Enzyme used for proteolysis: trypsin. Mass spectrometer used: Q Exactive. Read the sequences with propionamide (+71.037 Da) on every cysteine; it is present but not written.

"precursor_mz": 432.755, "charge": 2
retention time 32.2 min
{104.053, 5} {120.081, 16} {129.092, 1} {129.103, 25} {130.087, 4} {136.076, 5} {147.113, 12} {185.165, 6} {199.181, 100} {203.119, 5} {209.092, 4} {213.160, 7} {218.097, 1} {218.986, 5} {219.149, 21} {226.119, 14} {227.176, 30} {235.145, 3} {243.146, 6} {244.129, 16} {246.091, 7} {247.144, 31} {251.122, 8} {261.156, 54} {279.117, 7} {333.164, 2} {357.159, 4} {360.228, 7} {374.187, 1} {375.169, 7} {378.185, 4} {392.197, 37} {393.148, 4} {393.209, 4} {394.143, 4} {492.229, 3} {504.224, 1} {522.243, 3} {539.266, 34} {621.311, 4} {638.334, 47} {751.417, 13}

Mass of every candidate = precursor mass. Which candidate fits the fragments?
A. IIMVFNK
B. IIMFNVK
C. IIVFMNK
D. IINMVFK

Selected: C, IIVFMNK.

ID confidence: very strong, 99%
Assigned peaks: 147.113 y1, 261.156 y2, 392.197 y3, 539.266 y4, 638.334 y5, 751.417 y6, 227.176 b2, 129.103 y1-H2O, 130.087 y1-NH3, 243.146 y2-H2O, 244.129 y2-NH3, 374.187 y3-H2O, 375.169 y3-NH3, 522.243 y4-NH3, 621.311 y5-NH3, 199.181 a2, 185.165 int(IV-CO), 213.160 int(IV), 218.097 int(MN-CO), 219.149 int(VF-CO), 246.091 int(MN), 247.144 int(VF), 251.122 int(FM-CO), 279.117 int(FM), 360.228 int(IVF), 378.185 int(VFM), 492.229 int(VFMN), 104.053 M immonium, 120.081 F immonium